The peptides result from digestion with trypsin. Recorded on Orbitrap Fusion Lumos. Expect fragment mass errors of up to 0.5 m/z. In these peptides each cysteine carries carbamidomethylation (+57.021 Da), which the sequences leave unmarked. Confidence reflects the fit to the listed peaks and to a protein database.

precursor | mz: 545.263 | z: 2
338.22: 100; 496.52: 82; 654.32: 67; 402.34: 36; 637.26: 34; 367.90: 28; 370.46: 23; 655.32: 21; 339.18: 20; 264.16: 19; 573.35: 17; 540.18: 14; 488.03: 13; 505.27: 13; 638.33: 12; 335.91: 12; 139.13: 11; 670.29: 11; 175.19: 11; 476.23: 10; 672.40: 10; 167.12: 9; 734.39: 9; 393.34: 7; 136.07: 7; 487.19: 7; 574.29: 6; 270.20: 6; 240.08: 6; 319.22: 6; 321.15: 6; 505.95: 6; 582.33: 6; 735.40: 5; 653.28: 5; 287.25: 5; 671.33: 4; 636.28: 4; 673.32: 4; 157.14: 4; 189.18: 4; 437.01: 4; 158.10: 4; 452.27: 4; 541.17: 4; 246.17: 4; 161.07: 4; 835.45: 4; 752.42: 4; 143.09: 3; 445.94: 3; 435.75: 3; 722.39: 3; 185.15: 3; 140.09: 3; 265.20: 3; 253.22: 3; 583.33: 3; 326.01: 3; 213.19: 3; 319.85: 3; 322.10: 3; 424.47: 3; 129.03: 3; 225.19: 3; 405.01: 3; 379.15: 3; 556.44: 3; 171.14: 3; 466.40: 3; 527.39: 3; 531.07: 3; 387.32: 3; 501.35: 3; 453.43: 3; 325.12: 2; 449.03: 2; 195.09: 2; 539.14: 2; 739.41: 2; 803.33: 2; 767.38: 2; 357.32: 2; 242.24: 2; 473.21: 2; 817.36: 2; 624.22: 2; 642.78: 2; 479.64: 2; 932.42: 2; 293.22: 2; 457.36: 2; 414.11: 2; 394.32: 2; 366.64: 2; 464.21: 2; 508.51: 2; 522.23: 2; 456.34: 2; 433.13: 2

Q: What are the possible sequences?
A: RLS(ph)ISDYR (almost certain)

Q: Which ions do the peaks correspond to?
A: 129.03 = a1, 136.07 = immonium Y, 175.19 = y1, 242.24 = a2, 253.22 = b2-NH3, 338.22 = y2, 452.27 = b4-H3PO4, 496.52 = prec-H3PO4++, 540.18 = y4, 541.17 = y4 isotope, 637.26 = b5, 638.33 = b5 isotope, 653.28 = y5, 654.32 = b6-H3PO4, 655.32 = b6-H3PO4 isotope, 722.39 = y6-H3PO4, 734.39 = b6-H2O, 752.42 = b6, 817.36 = b7-H3PO4, 835.45 = y7-H3PO4

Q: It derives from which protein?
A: Zinc finger protein YER130C (YER130C, P39959), residues 86 to 93.